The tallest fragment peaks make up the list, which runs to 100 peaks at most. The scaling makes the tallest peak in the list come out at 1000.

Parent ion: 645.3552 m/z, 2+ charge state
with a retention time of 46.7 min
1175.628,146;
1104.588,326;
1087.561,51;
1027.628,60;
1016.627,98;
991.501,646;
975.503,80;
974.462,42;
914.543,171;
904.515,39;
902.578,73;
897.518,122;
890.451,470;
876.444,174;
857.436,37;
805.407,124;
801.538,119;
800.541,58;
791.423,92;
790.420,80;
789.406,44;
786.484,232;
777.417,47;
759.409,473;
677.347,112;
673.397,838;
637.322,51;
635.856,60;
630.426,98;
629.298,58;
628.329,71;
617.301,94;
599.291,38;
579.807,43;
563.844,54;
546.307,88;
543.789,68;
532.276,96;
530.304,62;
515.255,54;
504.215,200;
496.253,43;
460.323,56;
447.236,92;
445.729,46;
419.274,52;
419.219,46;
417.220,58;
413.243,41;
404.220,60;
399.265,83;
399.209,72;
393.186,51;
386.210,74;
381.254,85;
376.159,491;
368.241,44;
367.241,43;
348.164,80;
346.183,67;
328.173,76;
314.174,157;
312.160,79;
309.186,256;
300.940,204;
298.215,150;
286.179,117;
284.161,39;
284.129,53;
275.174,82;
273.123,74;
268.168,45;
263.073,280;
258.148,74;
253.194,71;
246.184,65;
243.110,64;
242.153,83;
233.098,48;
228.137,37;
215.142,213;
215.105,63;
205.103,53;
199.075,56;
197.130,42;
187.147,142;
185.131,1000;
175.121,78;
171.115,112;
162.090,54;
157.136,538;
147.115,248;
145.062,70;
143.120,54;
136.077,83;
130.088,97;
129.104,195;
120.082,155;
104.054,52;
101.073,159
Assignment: IALTMLNQEQK as its M+1 isotope [highly likely]
Formula: C55H97N15O18S; Monoisotopic mass: 1287.6857 Da; Matched intensity: 45%; Backbone bonds with an ion: 9 of 10; Order not fixed by the main ion series: L6-N7
Fragment assignments:
185.131: b2
991.501: y8
157.136: a2
759.409: y6
890.451: y7
1104.588: y9
147.115: y1
129.104: y1-H2O
101.073: imm. Q
298.215: b3
1175.628: y10
286.179: internal ALT
130.088: y1-NH3
532.276: y4
381.254: b4-H2O
399.265: b4
275.174: y2
328.173: internal LTM-H2O
386.210: y3-H2O
258.148: y2-NH3
543.789: y9-H2O^2
346.183: internal LTM
530.304: b5
635.856: prec-H2O^2
404.220: y3
629.298: y5-NH3
417.220: internal ALTM
515.255: y4-NH3
104.054: imm. M
1087.561: y9-NH3
445.729: y7^2
268.168: internal ALT-H2O
496.253: y8^2
579.807: y10-NH3^2
Apparently also in the isolation window: VDVVAQMVSANR [z=2] - y1 175.121, b2 215.105, b3 314.174, b4 413.243, y4 447.236, y5 546.307, y6 677.347, y7 805.407, y8 876.444

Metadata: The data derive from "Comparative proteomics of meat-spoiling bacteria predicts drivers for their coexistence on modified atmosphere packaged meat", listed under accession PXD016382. The peptides come from proteins digested with trypsin. The spectra come from Q Exactive HF-X, and fragmentation was by HCD.